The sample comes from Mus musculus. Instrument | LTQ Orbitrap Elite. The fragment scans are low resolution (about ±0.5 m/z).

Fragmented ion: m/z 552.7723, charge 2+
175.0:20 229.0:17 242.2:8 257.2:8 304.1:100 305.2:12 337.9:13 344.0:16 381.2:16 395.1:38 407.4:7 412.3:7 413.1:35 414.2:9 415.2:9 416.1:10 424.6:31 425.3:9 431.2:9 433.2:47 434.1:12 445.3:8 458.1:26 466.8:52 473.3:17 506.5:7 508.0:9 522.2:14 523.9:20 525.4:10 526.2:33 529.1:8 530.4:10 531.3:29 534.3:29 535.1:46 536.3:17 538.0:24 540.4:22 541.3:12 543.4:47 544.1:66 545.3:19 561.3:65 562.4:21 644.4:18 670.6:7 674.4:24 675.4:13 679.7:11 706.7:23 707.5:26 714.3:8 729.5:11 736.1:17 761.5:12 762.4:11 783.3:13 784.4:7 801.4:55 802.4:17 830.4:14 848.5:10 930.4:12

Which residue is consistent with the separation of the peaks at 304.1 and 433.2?
Peak-to-peak difference 129.1; matches glutamate (E), residue mass 129.0.

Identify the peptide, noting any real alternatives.
[Ammonia-loss]-C[Carbamidomethyl]LSSLKEER
ID confidence: 99%

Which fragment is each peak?
y1+ 175.0; b2+ 257.2; y2+ 304.1; y5++ 337.9; b3+ 344.0; y6++ 381.2; b4-H2O+ 413.1; b4-H2O+ M+1 414.2; y3-H2O+ 415.2; y3-NH3+ 416.1; y7++ 424.6; b4+ 431.2; y3+ 433.2; y3+ M+1 434.1; b5-H2O+ 526.2; y4+ 561.3; y4+ M+1 562.4; a6+ 644.4; y5+ 674.4; y5+ M+1 675.4; y6+ 761.5; b7-H2O+ 783.3; b7+ 801.4; b7+ M+1 802.4; y7-H2O+ 830.4; y7+ 848.5; b8+ 930.4

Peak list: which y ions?
y1, y2, y3, y4, y5, y6 and y7.

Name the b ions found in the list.
b2, b3, b4, b7 and b8.